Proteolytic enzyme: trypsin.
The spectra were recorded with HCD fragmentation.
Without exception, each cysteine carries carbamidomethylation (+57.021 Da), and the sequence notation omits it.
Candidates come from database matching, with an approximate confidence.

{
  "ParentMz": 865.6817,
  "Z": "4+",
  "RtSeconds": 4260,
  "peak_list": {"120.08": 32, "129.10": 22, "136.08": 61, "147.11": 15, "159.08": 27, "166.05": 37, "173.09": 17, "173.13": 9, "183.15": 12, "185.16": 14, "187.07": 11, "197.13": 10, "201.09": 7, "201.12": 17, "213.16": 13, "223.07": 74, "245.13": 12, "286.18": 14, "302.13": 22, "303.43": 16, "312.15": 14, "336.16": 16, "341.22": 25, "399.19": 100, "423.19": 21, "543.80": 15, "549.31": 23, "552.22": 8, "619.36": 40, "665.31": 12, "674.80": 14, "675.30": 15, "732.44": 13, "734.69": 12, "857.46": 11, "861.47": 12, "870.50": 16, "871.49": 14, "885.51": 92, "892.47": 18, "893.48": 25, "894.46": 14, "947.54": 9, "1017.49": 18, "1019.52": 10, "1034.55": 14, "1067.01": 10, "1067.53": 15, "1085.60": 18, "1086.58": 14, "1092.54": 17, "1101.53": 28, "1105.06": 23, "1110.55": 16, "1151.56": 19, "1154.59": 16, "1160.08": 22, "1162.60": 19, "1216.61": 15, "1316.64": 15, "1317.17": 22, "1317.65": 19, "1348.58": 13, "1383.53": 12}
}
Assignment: TAIVIAHCPEGGQQGNTNKGVSVIAEYLESLGM[+15.9949] (probable, 90%)
Mods: oxidation on M33
Intensity explained: 33%
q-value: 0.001
Order not shown by the fragments: T1-A2, V4-E10, G11-G20, A25-E26
Fragment matches: {"223.07": "y2", "136.08": "Imm-Y", "166.05": "y1", "1101.53": "b22-H2O 2+", "159.08": "y2-CH4SO", "1160.08": "b23 2+", "423.19": "y4", "1151.56": "b23-NH3 2+", "1017.49": "b20 2+", "173.09": "b2", "1092.54": "b10", "1110.55": "b22 2+", "336.16": "y3", "1316.64": "b26 2+", "1216.61": "b24 2+", "286.18": "b3", "665.31": "y6", "1067.01": "b21 2+", "552.22": "y5"}